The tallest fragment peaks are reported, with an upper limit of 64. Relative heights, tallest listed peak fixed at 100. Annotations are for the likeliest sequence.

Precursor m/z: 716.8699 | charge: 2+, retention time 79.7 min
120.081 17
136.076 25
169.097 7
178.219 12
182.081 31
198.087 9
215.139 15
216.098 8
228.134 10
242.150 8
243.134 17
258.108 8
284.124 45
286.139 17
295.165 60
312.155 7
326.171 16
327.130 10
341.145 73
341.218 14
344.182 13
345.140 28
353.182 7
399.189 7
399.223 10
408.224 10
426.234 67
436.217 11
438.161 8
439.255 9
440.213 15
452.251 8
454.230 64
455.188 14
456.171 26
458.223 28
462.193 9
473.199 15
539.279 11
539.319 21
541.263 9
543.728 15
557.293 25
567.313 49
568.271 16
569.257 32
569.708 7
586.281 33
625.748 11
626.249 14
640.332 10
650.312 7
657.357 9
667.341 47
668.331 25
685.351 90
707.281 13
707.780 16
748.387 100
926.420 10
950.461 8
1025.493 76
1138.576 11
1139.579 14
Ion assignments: 182.081 (y1), 295.165 (y2), 748.387 (y7), 216.098 (b2), 345.140 (b3), 473.199 (b4), 586.281 (b5), 685.351 (b6), 1025.493 (b10), 1138.576 (b11), 198.087 (b2-H2O), 327.130 (b3-H2O), 455.188 (b4-H2O), 456.171 (b4-NH3), 568.271 (b5-H2O), 569.257 (b5-NH3), 667.341 (b6-H2O), 668.331 (b6-NH3), 950.461 (b9-H2O), 657.357 (a6), 169.097 (internal PA), 242.150 (internal QL), 258.108 (internal EQ), 284.124 (internal PAD), 286.139 (internal DGI), 341.145 (internal PADG), 341.218 (internal QLV), 399.223 (internal DGIL), 454.230 (internal PADGI), 458.223 (internal SEQL), 567.313 (internal PADGIL), 136.076 (immonium Y), 1139.579 (b11 M+1)
Top hit: QSEQLVPADGILY
Certainty: 99%
Close rivals: nothing close
Molecular formula: C64H101N15O22; Bonds covered: 8 of 12; Order not fixed by the main ion series: Q1-S2, P7-G10

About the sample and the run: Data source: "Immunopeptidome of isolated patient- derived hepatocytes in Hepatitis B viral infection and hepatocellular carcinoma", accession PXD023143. The analysed material came from Homo sapiens. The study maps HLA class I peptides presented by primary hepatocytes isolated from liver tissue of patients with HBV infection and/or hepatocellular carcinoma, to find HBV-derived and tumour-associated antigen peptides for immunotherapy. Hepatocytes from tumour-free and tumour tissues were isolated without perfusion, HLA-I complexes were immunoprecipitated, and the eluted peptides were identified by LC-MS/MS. The sample: extract: HLA-I bound peptides (immunoprecipitation). Sample preparation did not include digestion with a protease. Measured on Orbitrap Fusion Lumos (HCD).